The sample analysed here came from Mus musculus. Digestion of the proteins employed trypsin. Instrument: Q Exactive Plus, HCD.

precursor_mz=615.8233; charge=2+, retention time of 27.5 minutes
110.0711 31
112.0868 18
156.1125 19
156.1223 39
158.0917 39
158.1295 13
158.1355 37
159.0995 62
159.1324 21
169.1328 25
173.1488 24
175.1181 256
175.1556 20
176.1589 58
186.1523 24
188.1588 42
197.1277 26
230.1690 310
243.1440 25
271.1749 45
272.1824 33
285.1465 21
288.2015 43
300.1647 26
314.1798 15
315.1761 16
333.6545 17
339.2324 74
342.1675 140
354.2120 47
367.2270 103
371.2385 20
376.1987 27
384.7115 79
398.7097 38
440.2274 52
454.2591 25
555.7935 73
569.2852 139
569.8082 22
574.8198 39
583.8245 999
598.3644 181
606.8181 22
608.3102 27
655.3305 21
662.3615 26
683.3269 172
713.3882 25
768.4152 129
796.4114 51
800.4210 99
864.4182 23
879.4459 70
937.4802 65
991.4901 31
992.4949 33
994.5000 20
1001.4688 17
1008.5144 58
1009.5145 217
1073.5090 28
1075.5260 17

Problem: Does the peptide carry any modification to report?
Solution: Yes, report a TMT 6/10/11-plex tag on the N-terminus and oxidation on M6.

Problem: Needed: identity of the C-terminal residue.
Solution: R, arginine.

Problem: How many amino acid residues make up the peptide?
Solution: 8 amino acid residues.

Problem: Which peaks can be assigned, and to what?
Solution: 583.8245 p-CH4SO++; 230.1690 intact tag; 175.1181 y1; 598.3644 y5-CH4SO; 683.3269 b4; 342.1675 b4++; 569.2852 b3; 768.4152 a5; 367.2270 b1; 800.4210 y7-CH4SO; 339.2324 a1; 879.4459 b6-CH4SO; 796.4114 b5; 271.1749 y2-NH3; 288.2015 y2; 158.0917 y1-NH3; 398.7097 b5++; 110.0711 immonium H; 662.3615 y5; 454.2591 b2; 713.3882 y6-CH4SO; 864.4182 y7; 606.8181 p-H2O++; 655.3305 a4; 371.2385 y3-CH4SO; 112.0868 immonium R-NH3; 333.6545 b4-NH3++

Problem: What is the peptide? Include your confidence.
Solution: (+229.16)-HSDNIM(+15.99)IR [99%]

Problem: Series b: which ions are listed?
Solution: b1, b2, b3, b4 and b5.

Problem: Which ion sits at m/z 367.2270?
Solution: The peak at m/z 367.2270 belongs to b1, i.e. the first residue (H), charge 1+.